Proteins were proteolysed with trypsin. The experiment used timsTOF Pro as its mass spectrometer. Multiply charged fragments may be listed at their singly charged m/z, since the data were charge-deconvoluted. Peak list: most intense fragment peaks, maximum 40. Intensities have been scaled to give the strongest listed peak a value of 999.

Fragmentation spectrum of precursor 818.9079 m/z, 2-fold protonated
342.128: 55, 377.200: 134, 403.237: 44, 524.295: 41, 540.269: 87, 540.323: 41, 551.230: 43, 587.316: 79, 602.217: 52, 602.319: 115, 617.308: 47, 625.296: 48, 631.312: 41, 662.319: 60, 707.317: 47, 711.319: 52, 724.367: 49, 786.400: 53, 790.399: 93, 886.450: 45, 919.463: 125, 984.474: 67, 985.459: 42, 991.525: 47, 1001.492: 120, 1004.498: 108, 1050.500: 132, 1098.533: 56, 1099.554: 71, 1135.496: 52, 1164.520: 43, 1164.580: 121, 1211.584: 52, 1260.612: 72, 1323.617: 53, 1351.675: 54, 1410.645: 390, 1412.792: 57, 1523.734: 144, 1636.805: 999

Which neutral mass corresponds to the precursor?
1635.801 Da, the result of (m/z minus 1.00728) times 2.

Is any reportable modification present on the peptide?
The answer is yes: carbamidomethylation on C4.

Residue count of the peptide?
Number of residues: 13.

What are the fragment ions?
y11 at 1410.645 | y12 at 1523.734 | y3 at 377.200 | y8 at 1050.500 | y7 at 919.463 | y6 at 790.399 | y4 at 540.269 | b5 at 587.316 | b10 at 1260.612 | b8 at 984.474 | y10^2 at 662.319 | y10 at 1323.617

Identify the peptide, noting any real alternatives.
ILSC(+57.02)LMEHLYTEK (99%)